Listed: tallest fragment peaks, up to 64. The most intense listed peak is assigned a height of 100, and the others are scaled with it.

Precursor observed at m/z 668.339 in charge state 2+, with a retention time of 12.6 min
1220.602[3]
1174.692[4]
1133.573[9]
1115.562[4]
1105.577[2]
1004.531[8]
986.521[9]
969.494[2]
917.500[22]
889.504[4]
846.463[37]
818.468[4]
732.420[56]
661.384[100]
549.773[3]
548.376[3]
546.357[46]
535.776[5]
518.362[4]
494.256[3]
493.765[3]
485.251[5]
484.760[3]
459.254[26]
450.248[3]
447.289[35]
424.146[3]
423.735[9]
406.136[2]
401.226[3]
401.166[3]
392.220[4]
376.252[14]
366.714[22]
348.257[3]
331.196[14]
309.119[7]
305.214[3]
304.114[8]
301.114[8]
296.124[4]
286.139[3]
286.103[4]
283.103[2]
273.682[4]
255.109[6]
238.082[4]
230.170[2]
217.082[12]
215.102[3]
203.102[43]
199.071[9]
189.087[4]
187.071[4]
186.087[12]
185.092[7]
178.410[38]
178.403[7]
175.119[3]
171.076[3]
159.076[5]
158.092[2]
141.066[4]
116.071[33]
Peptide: (tmtpro)-AAVDANASESP (confidence 99%)
Modifications: a TMTpro tag on the N-terminus; Formula: C49[13C]7H91N13[15N]2O22; Theoretical neutral mass: 1334.6639 Da; Intensity explained: 73%; Bonds covered: 10 of 10; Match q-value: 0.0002; Protein match: Golgi reassembly-stacking protein 2 (GORASP2, Q9H8Y8); Location: 442-452; Protein's organism: Homo sapiens; Order taken from the database: none
Marked peaks: y_1 at 116.071 | int(AS-H2O) at 141.066 | int(AN-CO) at 158.092 | int(AS) at 159.076 | y_2-H2O at 185.092 | int(AN) at 186.087 | int(DA) at 187.071 | int(SE-CO) at 189.087 | int(SE-H2O) at 199.071 | y_2 at 203.102 | int(VD) at 215.102 | int(SE) at 217.082 | int(SES-H2O) at 286.103 | int(AVD) at 286.139 | int(DAN) at 301.114 | int(SES) at 304.114 | intact tag at 305.214 | a_1 at 348.257 | b_1 at 376.252 | y_4-H2O at 401.166 | b_2 at 447.289 | a_3 at 518.362 | b_3 at 546.357 | b_4 at 661.384 | b_5 at 732.420 | a_6 at 818.468 | b_6 at 846.463 | a_7 at 889.504 | b_7 at 917.500 | b_8-H2O at 986.521 | b_8 at 1004.531 | a_9 at 1105.577 | b_9-H2O at 1115.562 | b_9 at 1133.573 | b_10 at 1220.602

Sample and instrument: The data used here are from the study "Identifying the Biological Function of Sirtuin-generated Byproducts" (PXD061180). The sample originates from Homo sapiens. HCT116 NP-40 lysates treated 30 min with 1 mM metabolite or water, heated 48-58 °C, soluble fraction pooled, SP3 trypsin/LysC digestion, TMTpro labelling, basic RP fractionation (12 fractions), nanoLC-MS/MS on Orbitrap Fusion Lumos, HCD MS2. Sample details: strain: HCT116; material: cell lysate; extract: soluble fraction after 48-58 °C heat gradient; multiplexed treatments: water control, O-acetyl-ADP-ribose, ADP-ribose, nicotinamide, NAD, AMP (1 mM each). Peptides were produced with trypsin as the protease. Note that the data were acquired on Orbitrap Fusion Lumos with HCD fragmentation.